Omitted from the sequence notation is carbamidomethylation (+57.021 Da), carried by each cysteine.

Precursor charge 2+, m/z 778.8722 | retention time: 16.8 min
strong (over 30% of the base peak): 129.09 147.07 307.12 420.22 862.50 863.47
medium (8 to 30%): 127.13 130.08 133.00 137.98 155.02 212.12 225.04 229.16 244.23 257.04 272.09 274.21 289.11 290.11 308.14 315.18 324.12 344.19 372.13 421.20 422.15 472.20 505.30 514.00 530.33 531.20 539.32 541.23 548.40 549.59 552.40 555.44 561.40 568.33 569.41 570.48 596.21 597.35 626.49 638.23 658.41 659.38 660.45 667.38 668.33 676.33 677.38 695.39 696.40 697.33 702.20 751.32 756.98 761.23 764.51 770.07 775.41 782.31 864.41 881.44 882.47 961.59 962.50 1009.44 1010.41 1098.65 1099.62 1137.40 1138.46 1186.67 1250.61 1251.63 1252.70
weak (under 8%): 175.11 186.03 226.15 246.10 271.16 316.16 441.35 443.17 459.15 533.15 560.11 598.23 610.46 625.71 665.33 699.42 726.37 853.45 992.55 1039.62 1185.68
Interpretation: GPGCSHVSVQQLCK (secure)
Elemental formula: C63H105N21O21S2 | Calculated monoisotopic mass: 1555.7235 Da | Backbone bonds with an ion: 12 of 13 | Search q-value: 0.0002 | Protein's organism: Sus scrofa | Precursor neutral mass: 1555.730 Da | Order taken from the database: G1-P2
Peak assignments: 127.13 a2, 129.09 y1-H2O, 147.07 y1, 155.02 b2, 212.12 b3, 289.11 y2-H2O, 307.12 y2, 344.19 a4, 372.13 b4, 420.22 y3, 459.15 b5, 530.33 y4-H2O, 531.20 y4-NH3, 548.40 y4, 596.21 b6, 597.35 b6 M+1, 658.41 y5-H2O, 676.33 y5, 695.39 b7, 770.07 precursor-H2O 2+, 775.41 y6, 782.31 b8, 853.45 a9, 862.50 y7, 881.44 b9, 882.47 b9 M+1, 961.59 y8, 962.50 y8 M+1, 992.55 b10-NH3, 1009.44 b10, 1010.41 b10 M+1, 1098.65 y9, 1137.40 b11, 1185.68 y10, 1250.61 b12

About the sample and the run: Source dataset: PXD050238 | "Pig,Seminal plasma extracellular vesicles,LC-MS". Origin (species): Sus scrofa domesticus. Proteomics of seminal plasma extracellular vesicles from boars with extremely high or low sperm motility, to find protein biomarkers related to sperm motility. Twelve boars were studied, six per motility group. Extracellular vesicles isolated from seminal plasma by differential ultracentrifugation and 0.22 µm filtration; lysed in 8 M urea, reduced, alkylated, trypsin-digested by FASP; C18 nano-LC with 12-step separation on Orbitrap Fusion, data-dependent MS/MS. Recorded for this sample: strain: Yorkshire; material: seminal plasma extracellular vesicles; extract: ultracentrifugation-isolated vesicles, urea lysis, FASP trypsin digest. Digestion: trypsin. Fragmentation was carried out by HCD, with Orbitrap Fusion as the instrument. Low-resolution MS/MS; allow 0.5 m/z on fragment masses.